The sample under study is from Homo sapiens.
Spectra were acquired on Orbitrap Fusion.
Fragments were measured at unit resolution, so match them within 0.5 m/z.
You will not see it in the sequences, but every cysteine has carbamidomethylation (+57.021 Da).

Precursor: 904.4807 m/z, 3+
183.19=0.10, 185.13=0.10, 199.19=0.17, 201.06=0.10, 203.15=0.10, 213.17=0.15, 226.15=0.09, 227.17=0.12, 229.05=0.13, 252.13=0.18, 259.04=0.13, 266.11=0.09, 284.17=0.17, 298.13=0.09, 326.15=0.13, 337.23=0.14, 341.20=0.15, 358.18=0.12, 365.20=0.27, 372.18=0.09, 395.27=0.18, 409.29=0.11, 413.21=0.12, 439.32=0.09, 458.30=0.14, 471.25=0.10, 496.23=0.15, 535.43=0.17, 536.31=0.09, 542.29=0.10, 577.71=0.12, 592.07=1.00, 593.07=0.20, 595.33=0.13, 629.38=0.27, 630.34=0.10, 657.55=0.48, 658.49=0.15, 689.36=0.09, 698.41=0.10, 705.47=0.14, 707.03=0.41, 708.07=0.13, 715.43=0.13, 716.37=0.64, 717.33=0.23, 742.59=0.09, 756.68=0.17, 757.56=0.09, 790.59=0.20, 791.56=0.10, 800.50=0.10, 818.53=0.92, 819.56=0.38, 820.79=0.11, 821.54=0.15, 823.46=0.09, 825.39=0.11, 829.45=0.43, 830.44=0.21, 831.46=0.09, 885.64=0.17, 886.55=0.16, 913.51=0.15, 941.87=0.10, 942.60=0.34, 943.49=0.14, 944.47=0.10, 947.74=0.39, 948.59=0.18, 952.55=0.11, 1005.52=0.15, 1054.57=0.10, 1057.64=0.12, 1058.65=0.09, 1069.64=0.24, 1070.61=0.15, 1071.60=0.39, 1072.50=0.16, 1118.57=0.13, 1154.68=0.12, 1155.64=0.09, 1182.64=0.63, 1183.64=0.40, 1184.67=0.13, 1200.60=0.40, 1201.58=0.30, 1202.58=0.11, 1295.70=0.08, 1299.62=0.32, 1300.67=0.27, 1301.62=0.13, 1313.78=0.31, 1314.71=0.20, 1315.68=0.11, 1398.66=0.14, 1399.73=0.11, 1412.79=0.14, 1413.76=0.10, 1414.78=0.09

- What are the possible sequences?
  ELR(+10)PQALPPGLMVVEEIISSEEEK(+8) [99%]

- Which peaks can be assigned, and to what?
  y(2) 284.17; y(3)-H2O 395.27; b(3) 409.29; y(3) 413.21; b(8)²⁺ 458.30; b(10)²⁺ 535.43; y(4) 542.29; b(11)²⁺ 592.07; y(5) 629.38; y(5) M+1 630.34; b(12)²⁺ 657.55; b(6) 705.47; b(13)²⁺ 707.03; y(6) 716.37; y(6) M+1 717.33; b(14)²⁺ 756.68; b(7)-H2O 800.50; b(7) 818.53; b(7) M+1 819.56; y(7) 829.45; y(7) M+1 830.44; b(16)²⁺ 885.64; y(8) 942.60; y(8) M+1 943.49; y(17)²⁺ 947.74; y(9)-NH3 1054.57; b(10) 1069.64; b(10) M+1 1070.61; y(9) 1071.60; y(9) M+1 1072.50; b(11) 1182.64; b(11) M+1 1183.64; y(10) 1200.60; y(10) M+1 1201.58; y(11) 1299.62; y(11) M+1 1300.67; b(12) 1313.78; b(12) M+1 1314.71; y(12) 1398.66; y(12) M+1 1399.73; b(13) 1412.79; b(13) M+1 1413.76

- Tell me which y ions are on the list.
  y2, y3, y4, y5, y6, y7, y8, y9, y10, y11, y12 and y17.